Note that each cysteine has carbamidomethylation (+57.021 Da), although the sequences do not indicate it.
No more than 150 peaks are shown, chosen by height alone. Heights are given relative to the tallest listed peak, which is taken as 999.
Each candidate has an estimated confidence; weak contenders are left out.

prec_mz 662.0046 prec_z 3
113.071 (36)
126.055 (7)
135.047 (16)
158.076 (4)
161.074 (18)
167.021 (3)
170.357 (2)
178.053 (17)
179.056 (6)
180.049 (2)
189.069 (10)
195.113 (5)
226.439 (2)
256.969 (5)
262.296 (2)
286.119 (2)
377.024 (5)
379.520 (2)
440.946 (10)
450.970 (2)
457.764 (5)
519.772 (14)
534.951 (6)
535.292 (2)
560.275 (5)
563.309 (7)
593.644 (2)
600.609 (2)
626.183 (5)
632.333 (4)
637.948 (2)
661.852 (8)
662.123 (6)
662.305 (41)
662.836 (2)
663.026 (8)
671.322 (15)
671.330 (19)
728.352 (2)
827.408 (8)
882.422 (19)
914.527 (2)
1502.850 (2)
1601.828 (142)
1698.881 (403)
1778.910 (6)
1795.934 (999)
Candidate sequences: {"GMPPPLR[Dimethyl]GGPGGPGGPGGPMGR": "35%", "something else": "65%"}
Fragment ions:
161.074,a2
189.069,b2
195.113,int. PP
286.119,b3
671.330,y7
728.352,y8
882.422,y10
1601.828,y18
1698.881,y19
1778.910,y20-NH3
1795.934,y20

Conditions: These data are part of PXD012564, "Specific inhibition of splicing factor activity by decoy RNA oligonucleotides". The sample originates from Homo sapiens. The sample: strain: HEK293; material: nuclear extract; extract: biotinylated RNA oligonucleotide pull-down. Cleavage enzyme: trypsin. The experiment used Q Exactive as its mass spectrometer. Fragment peaks have been charge-reduced to 1+ wherever their charge could be determined.